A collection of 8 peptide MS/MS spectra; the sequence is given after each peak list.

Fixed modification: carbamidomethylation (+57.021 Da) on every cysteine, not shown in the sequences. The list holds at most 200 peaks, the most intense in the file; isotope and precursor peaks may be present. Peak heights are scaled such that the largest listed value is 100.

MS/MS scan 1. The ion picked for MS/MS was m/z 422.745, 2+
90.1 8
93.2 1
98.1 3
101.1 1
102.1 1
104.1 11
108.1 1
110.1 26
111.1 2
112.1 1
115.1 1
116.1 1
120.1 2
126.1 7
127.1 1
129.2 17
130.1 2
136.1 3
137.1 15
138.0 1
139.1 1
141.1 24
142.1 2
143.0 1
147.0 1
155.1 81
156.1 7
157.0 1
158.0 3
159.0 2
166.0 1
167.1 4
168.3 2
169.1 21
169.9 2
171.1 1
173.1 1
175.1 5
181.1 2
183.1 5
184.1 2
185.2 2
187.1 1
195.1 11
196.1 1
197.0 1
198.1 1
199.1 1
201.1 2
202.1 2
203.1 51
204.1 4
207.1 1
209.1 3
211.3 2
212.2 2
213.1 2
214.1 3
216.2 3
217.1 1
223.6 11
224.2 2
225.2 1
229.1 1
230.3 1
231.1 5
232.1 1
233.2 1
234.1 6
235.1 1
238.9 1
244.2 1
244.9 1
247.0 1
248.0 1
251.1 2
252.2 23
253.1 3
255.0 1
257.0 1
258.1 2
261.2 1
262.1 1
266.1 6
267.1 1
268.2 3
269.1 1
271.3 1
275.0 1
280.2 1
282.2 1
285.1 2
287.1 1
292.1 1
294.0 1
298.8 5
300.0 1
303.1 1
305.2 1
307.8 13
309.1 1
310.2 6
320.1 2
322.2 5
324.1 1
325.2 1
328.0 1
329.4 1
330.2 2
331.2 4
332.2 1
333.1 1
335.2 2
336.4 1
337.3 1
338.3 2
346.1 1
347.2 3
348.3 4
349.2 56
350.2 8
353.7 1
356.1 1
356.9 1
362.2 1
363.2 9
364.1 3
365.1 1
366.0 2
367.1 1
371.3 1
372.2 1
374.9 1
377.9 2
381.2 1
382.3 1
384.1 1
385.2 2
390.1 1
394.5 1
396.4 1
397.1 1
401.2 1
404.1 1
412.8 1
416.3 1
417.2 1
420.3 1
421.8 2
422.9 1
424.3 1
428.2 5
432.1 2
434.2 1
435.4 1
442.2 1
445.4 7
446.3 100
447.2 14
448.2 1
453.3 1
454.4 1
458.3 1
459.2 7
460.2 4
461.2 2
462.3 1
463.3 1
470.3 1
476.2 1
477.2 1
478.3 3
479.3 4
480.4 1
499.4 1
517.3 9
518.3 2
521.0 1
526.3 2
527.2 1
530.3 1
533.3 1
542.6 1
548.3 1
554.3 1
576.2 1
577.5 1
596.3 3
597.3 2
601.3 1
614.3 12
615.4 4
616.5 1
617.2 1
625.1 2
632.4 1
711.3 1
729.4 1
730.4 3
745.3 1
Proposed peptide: VMPAPPPK[Label:13C(6)15N(2)] (near certain, 99%)
Monoisotopic mass: 843.4768 Da
Labelled peaks:
m/z 155.1: y1
m/z 252.2: y2
m/z 349.2: y3
m/z 446.3: y4
m/z 223.6: y4^2
m/z 517.3: y5
m/z 614.3: y6
m/z 307.8: y6^2
m/z 231.1: b2
m/z 137.1: y1-H2O
m/z 234.1: y2-H2O
m/z 331.2: y3-H2O
m/z 310.2: b3-H2O
m/z 203.1: a2
m/z 104.1: imm. M
m/z 350.2: y3 M+1
m/z 447.2: y4 M+1
m/z 518.3: y5 M+1
m/z 615.4: y6 M+1

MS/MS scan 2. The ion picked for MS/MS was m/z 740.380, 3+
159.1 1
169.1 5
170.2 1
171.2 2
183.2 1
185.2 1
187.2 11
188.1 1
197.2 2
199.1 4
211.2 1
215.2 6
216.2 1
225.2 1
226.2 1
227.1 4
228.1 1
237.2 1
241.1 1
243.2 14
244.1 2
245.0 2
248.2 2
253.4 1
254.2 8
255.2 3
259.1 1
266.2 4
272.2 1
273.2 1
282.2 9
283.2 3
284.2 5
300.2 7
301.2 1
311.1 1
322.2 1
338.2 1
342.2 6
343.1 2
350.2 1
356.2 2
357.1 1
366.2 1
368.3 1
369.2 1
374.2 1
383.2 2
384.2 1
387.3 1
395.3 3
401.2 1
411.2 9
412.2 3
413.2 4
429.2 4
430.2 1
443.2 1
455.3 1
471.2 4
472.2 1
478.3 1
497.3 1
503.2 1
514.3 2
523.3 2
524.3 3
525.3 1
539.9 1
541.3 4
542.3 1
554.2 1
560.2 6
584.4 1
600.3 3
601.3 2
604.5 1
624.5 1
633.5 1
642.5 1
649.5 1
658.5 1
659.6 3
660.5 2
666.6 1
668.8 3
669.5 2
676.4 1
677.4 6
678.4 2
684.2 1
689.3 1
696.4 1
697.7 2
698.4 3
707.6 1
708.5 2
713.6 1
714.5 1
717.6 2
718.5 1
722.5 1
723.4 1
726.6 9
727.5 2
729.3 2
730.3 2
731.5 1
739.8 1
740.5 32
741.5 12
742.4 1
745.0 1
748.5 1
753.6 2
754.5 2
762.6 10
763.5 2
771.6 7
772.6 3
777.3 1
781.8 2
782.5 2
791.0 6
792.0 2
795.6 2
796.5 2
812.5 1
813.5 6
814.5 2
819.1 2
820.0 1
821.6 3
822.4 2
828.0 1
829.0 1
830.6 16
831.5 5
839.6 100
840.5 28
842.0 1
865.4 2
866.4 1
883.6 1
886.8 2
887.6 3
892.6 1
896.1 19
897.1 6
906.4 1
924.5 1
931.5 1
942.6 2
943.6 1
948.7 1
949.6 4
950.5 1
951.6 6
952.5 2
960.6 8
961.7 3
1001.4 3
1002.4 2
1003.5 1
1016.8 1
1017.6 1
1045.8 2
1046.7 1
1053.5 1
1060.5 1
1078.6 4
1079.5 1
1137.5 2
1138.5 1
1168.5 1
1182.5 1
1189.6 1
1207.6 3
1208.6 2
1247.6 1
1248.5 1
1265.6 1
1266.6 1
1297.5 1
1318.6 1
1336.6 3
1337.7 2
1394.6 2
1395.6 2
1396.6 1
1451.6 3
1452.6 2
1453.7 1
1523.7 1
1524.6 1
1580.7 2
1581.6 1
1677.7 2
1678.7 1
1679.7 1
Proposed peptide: EGLELPEDEEEK[Label:13C(6)15N(2)]K[Label:13C(6)15N(2)]K[Label:13C(6)15N(2)]QEEK[Label:13C(6)15N(2)] (near certain, 99%)
Monoisotopic mass: 2218.1158 Da
Labelled peaks:
m/z 284.2: y2
m/z 413.2: y3
m/z 541.3: y4
m/z 677.4: y5
m/z 813.5: y6
m/z 949.6: y7
m/z 1078.6: y8
m/z 1207.6: y9
m/z 1336.6: y10
m/z 668.8: y10^2
m/z 1451.6: y11
m/z 726.6: y11^2
m/z 791.0: y12^2
m/z 839.6: y13^2
m/z 896.1: y14^2
m/z 960.6: y15^2
m/z 187.2: b2
m/z 300.2: b3
m/z 429.2: b4
m/z 266.2: y2-H2O
m/z 395.3: y3-H2O
m/z 795.6: y6-H2O
m/z 830.6: y13-H2O^2
m/z 169.1: b2-H2O
m/z 282.2: b3-H2O
m/z 411.2: b4-H2O
m/z 865.4: b8-H2O
m/z 412.2: b4-H2O M+1
m/z 430.2: b4 M+1
m/z 678.4: y5 M+1
m/z 814.5: y6 M+1
m/z 866.4: b8-H2O M+1
m/z 950.5: y7 M+1
m/z 1079.5: y8 M+1
m/z 1208.6: y9 M+1
m/z 1337.7: y10 M+1
m/z 1452.6: y11 M+1

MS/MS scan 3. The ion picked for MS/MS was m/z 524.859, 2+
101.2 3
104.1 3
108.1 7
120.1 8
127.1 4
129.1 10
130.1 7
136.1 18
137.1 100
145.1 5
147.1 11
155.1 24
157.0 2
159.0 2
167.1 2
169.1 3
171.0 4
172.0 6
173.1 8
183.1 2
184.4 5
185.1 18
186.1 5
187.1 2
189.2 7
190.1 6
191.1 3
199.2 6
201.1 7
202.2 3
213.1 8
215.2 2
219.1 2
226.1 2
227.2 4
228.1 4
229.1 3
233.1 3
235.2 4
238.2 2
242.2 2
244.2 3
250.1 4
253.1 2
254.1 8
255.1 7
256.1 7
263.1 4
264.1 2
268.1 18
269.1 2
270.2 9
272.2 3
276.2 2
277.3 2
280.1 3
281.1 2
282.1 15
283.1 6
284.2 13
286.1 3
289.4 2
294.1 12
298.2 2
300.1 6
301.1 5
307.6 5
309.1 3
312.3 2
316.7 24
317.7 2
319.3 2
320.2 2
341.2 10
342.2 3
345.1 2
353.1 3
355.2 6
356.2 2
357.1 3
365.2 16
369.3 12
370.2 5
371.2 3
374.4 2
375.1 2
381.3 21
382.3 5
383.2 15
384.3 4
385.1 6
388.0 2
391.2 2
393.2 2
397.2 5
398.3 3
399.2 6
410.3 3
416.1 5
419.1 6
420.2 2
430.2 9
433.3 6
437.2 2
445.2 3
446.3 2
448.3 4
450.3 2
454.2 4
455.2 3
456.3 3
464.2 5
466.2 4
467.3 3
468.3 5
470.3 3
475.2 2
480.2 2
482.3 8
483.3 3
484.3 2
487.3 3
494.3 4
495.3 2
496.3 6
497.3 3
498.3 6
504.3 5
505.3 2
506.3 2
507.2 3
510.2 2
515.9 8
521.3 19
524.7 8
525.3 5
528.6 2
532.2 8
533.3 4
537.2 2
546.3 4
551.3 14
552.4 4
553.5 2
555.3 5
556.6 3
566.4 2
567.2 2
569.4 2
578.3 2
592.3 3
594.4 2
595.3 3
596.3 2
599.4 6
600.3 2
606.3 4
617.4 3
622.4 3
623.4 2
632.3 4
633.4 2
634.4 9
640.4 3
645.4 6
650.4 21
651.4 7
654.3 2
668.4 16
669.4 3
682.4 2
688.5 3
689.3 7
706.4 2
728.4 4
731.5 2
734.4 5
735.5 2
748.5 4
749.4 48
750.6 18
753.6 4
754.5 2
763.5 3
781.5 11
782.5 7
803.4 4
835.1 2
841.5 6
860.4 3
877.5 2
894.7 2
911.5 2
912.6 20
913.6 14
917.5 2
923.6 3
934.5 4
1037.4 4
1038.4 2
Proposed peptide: K[Label:13C(6)15N(2)]YVVGLIIK[Label:13C(6)15N(2)] (near certain, 99%)
Monoisotopic mass: 1047.7027 Da
Labelled peaks:
m/z 155.1: y1
m/z 268.1: y2
m/z 381.3: y3
m/z 494.3: y4
m/z 551.3: y5
m/z 650.4: y6
m/z 749.4: y7
m/z 912.6: y8
m/z 300.1: b2
m/z 399.2: b3
m/z 498.3: b4
m/z 555.3: b5
m/z 668.4: b6
m/z 781.5: b7
m/z 137.1: y1-H2O
m/z 282.1: b2-H2O
m/z 480.2: b4-H2O
m/z 763.5: b7-H2O
m/z 877.5: b8-NH3
m/z 515.9: p-H2O^2
m/z 136.1: imm. Y
m/z 495.3: y4 M+1
m/z 552.4: y5 M+1
m/z 669.4: b6 M+1
m/z 750.6: y7 M+1
m/z 782.5: b7 M+1
m/z 913.6: y8 M+1

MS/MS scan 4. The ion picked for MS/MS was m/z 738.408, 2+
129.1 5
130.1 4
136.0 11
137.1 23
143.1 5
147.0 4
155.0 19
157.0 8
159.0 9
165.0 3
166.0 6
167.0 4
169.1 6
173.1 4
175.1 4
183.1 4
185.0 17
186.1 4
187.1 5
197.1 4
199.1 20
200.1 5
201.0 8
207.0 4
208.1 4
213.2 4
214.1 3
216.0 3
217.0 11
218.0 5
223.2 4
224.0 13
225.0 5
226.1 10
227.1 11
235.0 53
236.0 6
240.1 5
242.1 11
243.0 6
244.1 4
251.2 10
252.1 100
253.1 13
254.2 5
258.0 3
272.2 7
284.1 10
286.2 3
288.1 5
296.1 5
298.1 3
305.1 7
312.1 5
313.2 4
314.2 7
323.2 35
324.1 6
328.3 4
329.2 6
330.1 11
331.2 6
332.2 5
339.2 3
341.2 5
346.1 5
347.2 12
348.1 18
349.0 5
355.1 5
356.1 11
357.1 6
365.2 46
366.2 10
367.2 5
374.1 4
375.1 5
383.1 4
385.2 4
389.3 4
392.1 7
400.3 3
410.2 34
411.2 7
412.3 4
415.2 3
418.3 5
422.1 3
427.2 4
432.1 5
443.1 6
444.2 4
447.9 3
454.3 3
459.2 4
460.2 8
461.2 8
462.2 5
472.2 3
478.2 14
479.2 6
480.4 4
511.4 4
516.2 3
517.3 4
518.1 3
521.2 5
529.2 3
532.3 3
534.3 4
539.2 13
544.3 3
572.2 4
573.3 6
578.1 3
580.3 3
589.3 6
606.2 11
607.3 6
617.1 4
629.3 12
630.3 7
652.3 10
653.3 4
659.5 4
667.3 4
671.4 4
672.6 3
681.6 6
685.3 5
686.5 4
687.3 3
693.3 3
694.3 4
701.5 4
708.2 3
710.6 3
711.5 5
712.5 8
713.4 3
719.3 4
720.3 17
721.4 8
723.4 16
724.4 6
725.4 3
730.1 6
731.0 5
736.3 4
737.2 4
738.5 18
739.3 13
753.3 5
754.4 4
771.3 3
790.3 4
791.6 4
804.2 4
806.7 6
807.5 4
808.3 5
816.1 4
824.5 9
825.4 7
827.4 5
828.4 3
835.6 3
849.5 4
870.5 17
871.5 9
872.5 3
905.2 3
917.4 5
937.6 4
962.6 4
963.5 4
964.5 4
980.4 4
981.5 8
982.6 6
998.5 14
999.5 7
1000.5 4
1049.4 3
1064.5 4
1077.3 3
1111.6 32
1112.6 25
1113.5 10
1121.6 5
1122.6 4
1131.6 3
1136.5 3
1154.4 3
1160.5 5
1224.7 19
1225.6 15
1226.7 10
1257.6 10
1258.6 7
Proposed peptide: NHLLQFALESPAK[Label:13C(6)15N(2)] (near certain, 99%)
Monoisotopic mass: 1474.8024 Da
Labelled peaks:
m/z 155.0: y1
m/z 226.1: y2
m/z 323.2: y3
m/z 410.2: y4
m/z 539.2: y5
m/z 652.3: y6
m/z 723.4: y7
m/z 870.5: y8
m/z 998.5: y9
m/z 1111.6: y10
m/z 1224.7: y11
m/z 252.1: b2
m/z 365.2: b3
m/z 478.2: b4
m/z 606.2: b5
m/z 753.3: b6
m/z 824.5: b7
m/z 937.6: b8
m/z 137.1: y1-H2O
m/z 521.2: y5-H2O
m/z 235.0: b2-NH3
m/z 347.2: b3-H2O
m/z 348.1: b3-NH3
m/z 460.2: b4-H2O
m/z 589.3: b5-NH3
m/z 736.3: b6-NH3
m/z 1136.5: b10-NH3
m/z 224.0: a2
m/z 366.2: b3 M+1
m/z 411.2: y4 M+1
m/z 479.2: b4 M+1
m/z 607.3: b5 M+1
m/z 653.3: y6 M+1
m/z 724.4: y7 M+1
m/z 871.5: y8 M+1
m/z 999.5: y9 M+1
m/z 1112.6: y10 M+1
m/z 1225.6: y11 M+1

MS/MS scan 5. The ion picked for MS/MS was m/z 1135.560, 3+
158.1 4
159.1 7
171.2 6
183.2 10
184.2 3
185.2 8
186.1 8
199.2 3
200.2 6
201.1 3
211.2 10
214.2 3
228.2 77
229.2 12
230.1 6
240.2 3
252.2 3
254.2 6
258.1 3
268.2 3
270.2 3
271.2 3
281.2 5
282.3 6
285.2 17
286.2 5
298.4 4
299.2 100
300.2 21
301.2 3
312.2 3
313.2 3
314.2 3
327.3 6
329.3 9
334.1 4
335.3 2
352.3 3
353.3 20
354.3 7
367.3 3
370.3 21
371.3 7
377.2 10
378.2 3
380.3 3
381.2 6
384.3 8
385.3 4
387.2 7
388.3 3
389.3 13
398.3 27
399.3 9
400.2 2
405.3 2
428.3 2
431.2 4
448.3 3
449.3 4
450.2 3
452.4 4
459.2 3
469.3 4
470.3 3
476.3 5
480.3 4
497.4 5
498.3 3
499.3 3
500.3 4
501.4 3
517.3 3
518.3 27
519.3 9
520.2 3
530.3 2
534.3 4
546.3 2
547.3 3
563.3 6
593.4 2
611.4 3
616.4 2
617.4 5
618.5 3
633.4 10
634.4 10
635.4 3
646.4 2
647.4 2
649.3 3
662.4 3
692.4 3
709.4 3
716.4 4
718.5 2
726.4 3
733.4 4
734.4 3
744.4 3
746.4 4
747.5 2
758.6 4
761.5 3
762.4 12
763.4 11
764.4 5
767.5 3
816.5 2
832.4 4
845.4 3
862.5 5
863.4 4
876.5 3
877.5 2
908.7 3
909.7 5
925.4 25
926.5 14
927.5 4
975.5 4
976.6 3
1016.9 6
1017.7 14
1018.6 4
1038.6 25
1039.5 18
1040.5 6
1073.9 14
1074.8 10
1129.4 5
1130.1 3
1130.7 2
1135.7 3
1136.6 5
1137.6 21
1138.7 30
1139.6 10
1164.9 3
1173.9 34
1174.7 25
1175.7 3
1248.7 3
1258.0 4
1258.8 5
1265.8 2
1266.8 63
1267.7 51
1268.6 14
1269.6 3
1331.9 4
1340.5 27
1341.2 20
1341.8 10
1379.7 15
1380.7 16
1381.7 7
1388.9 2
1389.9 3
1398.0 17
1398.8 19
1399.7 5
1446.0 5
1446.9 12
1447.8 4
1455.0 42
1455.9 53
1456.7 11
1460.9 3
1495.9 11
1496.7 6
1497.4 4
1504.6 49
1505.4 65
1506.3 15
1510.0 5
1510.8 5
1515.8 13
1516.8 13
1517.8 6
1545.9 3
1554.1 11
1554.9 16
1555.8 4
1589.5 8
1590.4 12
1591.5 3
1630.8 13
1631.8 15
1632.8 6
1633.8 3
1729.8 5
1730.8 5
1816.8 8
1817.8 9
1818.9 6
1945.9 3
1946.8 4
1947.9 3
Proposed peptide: LNAVVNDFWAEISESVDK[Label:13C(6)15N(2)]IEVLYEDEGFR[Label:13C(6)15N(4)] (near certain, 99%)
Monoisotopic mass: 3403.6579 Da
Labelled peaks:
m/z 185.2: y1
m/z 389.3: y3
m/z 518.3: y4
m/z 633.4: y5
m/z 762.4: y6
m/z 925.4: y7
m/z 1038.6: y8
m/z 1137.6: y9
m/z 1379.7: y11
m/z 1515.8: y12
m/z 1630.8: y13
m/z 1073.9: y18^2
m/z 1173.9: y20^2
m/z 1340.5: y22^2
m/z 1398.0: y23^2
m/z 1455.0: y24^2
m/z 1504.6: y25^2
m/z 1554.1: y26^2
m/z 228.2: b2
m/z 299.2: b3
m/z 398.3: b4
m/z 497.4: b5
m/z 611.4: b6
m/z 726.4: b7
m/z 1130.7: b10
m/z 500.3: y4-H2O
m/z 616.4: y5-NH3
m/z 744.4: y6-H2O
m/z 1248.7: y10-H2O
m/z 211.2: b2-NH3
m/z 282.3: b3-NH3
m/z 380.3: b4-H2O
m/z 480.3: b5-NH3
m/z 593.4: b6-H2O
m/z 709.4: b7-NH3
m/z 200.2: a2
m/z 370.3: a4
m/z 1266.8: y21^2 or y10
m/z 159.1: imm. W
m/z 399.3: b4 M+1
m/z 519.3: y4 M+1
m/z 926.5: y7 M+1
m/z 1039.5: y8 M+1
m/z 1380.7: y11 M+1
m/z 1516.8: y12 M+1
m/z 1631.8: y13 M+1

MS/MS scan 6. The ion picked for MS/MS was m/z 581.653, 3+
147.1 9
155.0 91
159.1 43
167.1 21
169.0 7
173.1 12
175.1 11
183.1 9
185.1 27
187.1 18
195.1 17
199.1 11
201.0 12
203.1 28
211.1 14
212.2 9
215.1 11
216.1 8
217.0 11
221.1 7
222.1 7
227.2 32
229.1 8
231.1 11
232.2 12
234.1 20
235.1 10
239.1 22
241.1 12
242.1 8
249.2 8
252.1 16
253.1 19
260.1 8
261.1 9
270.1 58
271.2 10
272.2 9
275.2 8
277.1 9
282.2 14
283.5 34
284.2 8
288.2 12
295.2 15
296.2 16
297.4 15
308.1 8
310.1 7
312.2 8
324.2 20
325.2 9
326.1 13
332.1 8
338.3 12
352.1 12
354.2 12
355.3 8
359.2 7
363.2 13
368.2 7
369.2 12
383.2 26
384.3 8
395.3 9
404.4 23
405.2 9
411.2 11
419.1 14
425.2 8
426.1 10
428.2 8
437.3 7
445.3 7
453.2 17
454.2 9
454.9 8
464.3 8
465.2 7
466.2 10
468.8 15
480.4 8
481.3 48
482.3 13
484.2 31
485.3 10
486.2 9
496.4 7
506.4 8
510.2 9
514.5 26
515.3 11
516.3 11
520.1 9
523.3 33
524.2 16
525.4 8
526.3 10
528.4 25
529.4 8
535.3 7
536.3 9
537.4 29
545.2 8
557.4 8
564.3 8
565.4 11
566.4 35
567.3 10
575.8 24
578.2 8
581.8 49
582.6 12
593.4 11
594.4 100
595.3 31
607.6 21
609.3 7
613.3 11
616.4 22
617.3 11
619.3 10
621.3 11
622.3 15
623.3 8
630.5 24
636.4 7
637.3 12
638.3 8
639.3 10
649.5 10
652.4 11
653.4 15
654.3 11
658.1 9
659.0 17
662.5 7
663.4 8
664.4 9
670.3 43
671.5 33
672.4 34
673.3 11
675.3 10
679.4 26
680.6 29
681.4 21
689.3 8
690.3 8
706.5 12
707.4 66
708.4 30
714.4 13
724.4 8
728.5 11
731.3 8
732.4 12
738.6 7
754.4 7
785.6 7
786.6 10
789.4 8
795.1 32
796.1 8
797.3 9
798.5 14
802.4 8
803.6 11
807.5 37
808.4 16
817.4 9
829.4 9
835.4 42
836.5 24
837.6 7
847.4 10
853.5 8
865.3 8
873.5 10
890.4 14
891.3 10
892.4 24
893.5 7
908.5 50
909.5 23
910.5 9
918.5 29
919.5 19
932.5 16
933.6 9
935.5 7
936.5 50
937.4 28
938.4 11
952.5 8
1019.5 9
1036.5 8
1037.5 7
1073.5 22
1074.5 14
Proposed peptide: R[Label:13C(6)15N(4)]QWLLQTHWTLDK[Label:13C(6)15N(2)] (near certain, 99%)
Monoisotopic mass: 1741.9383 Da
Labelled peaks:
m/z 155.0: y1
m/z 270.1: y2
m/z 383.2: y3
m/z 484.2: y4
m/z 670.3: y5
m/z 807.5: y6
m/z 404.4: y6^2
m/z 908.5: y7
m/z 1036.5: y8
m/z 295.2: b2
m/z 481.3: b3
m/z 594.4: b4
m/z 707.4: b5
m/z 835.4: b6
m/z 936.5: b7
m/z 468.8: b7^2
m/z 1073.5: b8
m/z 537.4: b8^2
m/z 630.5: b9^2
m/z 795.1: b12^2
m/z 252.1: y2-H2O
m/z 453.2: a3
m/z 159.1: imm. W
m/z 384.3: y3 M+1
m/z 482.3: b3 M+1
m/z 485.3: y4 M+1
m/z 595.3: b4 M+1
m/z 708.4: b5 M+1
m/z 808.4: y6 M+1
m/z 836.5: b6 M+1
m/z 909.5: y7 M+1
m/z 937.4: b7 M+1
m/z 1074.5: b8 M+1

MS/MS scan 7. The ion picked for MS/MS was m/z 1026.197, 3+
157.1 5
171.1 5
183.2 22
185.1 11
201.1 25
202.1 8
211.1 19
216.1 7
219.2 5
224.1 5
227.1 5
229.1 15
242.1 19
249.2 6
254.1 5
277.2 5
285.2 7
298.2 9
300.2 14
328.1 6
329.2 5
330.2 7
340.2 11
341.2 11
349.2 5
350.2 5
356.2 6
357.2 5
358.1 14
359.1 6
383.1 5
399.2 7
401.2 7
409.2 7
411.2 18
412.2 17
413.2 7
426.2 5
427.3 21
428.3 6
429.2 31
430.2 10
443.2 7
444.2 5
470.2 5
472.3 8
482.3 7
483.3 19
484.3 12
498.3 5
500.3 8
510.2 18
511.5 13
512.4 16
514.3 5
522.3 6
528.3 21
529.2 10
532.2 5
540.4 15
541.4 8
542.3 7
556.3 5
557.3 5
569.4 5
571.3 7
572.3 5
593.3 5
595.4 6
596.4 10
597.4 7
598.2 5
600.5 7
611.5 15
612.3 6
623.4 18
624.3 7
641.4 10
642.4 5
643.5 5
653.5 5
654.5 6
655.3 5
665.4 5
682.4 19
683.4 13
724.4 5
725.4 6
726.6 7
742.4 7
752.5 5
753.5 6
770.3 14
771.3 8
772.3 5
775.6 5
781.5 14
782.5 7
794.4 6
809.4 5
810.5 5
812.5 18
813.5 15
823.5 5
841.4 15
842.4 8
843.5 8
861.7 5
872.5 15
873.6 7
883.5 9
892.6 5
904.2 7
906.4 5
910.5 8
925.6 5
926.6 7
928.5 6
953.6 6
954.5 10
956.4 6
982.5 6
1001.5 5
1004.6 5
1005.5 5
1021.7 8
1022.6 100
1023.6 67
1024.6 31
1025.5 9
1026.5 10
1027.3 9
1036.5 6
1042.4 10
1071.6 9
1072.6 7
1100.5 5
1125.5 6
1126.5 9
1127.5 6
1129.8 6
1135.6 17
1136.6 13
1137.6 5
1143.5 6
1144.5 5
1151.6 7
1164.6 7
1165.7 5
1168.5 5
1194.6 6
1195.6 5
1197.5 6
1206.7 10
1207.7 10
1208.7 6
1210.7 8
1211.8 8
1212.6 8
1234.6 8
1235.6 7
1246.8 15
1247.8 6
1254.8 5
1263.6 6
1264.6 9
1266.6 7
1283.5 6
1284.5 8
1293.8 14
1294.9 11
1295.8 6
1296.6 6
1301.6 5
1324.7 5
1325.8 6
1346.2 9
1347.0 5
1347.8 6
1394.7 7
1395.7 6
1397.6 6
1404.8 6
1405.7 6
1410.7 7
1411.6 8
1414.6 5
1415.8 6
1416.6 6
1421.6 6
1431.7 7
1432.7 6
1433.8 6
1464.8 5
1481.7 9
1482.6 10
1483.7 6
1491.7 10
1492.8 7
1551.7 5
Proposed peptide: EVEAVIPDHCIFASNTSALPISEIAAVSK[Label:13C(6)15N(2)] (near certain, 99%)
Monoisotopic mass: 3075.5678 Da
Labelled peaks:
m/z 242.1: y2
m/z 341.2: y3
m/z 412.2: y4
m/z 483.3: y5
m/z 596.4: y6
m/z 725.4: y7
m/z 812.5: y8
m/z 925.6: y9
m/z 1022.6: y10
m/z 1135.6: y11
m/z 1206.7: y12
m/z 1293.8: y13
m/z 1394.7: y14
m/z 229.1: b2
m/z 358.1: b3
m/z 429.2: b4
m/z 528.3: b5
m/z 641.4: b6
m/z 1263.6: b11
m/z 1410.7: b12
m/z 1481.7: b13
m/z 224.1: y2-H2O
m/z 794.4: y8-H2O
m/z 1004.6: y10-H2O
m/z 211.1: b2-H2O
m/z 340.2: b3-H2O
m/z 411.2: b4-H2O
m/z 510.2: b5-H2O
m/z 623.4: b6-H2O
m/z 201.1: a2
m/z 330.2: a3
m/z 883.5: b16-H2O^2 or y25^3
m/z 430.2: b4 M+1
m/z 624.3: b6-H2O M+1
m/z 642.4: b6 M+1
m/z 1023.6: y10 M+1
m/z 1136.6: y11 M+1
m/z 1294.9: y13 M+1
m/z 1395.7: y14 M+1
m/z 1482.6: b13 M+1

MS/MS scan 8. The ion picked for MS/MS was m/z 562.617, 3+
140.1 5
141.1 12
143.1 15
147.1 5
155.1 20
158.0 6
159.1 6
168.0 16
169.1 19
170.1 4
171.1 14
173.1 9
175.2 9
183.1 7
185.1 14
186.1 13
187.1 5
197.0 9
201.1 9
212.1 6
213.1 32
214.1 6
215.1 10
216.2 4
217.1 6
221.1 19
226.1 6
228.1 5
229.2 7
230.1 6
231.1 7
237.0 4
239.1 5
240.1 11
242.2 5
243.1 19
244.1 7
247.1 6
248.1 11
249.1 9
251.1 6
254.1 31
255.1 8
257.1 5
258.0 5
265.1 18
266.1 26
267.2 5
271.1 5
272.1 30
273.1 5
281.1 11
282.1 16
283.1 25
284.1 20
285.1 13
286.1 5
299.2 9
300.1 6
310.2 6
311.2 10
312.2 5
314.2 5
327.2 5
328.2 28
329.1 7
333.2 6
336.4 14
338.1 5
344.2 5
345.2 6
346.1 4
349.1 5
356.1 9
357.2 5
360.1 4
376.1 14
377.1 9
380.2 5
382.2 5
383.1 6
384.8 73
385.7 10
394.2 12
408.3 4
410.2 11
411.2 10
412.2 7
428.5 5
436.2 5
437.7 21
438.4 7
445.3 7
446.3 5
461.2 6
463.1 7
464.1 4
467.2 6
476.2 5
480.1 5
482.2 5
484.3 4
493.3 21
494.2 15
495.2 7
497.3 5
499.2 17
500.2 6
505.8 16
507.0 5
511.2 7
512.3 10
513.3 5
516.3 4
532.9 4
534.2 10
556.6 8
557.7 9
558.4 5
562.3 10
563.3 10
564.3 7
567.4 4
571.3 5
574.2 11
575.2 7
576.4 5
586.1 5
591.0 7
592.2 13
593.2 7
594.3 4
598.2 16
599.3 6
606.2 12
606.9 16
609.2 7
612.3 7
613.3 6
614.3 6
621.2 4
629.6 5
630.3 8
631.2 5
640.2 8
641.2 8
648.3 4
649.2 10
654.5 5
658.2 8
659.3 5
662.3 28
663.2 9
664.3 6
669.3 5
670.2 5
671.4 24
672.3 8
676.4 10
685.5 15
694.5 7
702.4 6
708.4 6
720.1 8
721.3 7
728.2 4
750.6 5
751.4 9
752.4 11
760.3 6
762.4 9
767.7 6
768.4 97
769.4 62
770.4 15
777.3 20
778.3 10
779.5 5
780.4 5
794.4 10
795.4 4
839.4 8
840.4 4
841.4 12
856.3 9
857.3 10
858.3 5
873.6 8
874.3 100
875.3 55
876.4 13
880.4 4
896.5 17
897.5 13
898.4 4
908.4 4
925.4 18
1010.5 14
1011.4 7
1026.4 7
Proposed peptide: QGLETFK[Label:13C(6)15N(2)]PDYSEQK[Label:13C(6)15N(2)] (near certain, 99%)
Monoisotopic mass: 1684.8279 Da
Labelled peaks:
m/z 155.1: y1
m/z 283.1: y2
m/z 499.2: y4
m/z 662.3: y5
m/z 777.3: y6
m/z 874.3: y7
m/z 437.7: y7^2
m/z 1010.5: y8
m/z 505.8: y8^2
m/z 299.2: b3
m/z 676.4: b6
m/z 266.1: y2-NH3
m/z 394.2: y3-H2O
m/z 168.0: b2-H2O
m/z 281.1: b3-H2O
m/z 282.1: b3-NH3
m/z 410.2: b4-H2O
m/z 794.4: b7-H2O
m/z 265.1: y2-H2O or b5^2
m/z 500.2: y4 M+1
m/z 663.2: y5 M+1
m/z 778.3: y6 M+1
m/z 875.3: y7 M+1
m/z 1011.4: y8 M+1

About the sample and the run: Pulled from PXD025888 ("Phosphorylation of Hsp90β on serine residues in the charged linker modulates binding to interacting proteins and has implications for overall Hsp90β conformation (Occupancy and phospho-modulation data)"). The biological source of the sample is Homo sapiens. Source instrument: Orbitrap Fusion. Fragments were measured at unit resolution, so match them within 0.5 m/z.